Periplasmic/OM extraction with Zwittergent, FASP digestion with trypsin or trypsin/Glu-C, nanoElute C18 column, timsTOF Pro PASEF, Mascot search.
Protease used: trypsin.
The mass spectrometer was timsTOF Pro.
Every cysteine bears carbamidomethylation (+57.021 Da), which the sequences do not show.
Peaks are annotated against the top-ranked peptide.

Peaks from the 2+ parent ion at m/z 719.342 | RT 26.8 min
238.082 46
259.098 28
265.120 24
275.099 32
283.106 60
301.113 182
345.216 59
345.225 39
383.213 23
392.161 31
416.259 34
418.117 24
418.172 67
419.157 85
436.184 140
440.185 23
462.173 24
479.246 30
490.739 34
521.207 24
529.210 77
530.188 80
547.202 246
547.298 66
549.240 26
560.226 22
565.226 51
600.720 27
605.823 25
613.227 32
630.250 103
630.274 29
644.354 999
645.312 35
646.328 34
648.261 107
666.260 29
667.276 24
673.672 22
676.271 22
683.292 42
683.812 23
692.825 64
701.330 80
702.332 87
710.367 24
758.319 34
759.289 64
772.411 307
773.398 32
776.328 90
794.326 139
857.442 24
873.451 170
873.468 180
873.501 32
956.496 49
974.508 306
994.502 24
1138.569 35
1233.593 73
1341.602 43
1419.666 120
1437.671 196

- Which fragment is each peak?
  345.225: y3 +GLR, 416.259: y4 +A, 547.298: y5 +M, 644.354: y6 +P, 772.411: y7 +Q, 873.468: y8 +T, 974.508: y9 +T, 301.113: b3 +EGN, 565.226: b5 +YT, 794.326: b7 +TQ, 956.496: y9-18, 479.246: y9-17^2, 1233.593: y11-18, 283.106: b3-18, 648.261: b6-18, 776.328: b7-18, 1437.671: precursor, 265.120: internal YT, 436.184: internal GNYT

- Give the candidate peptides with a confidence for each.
  EGNYTTQPMAGLR (firm)

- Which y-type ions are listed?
  y3, y4, y5, y6, y7, y8 and y9.

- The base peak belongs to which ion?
  The ion y6 accounts for m/z 644.354: the last 6 residues (PMAGLR), charge 1+.

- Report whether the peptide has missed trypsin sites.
  None present.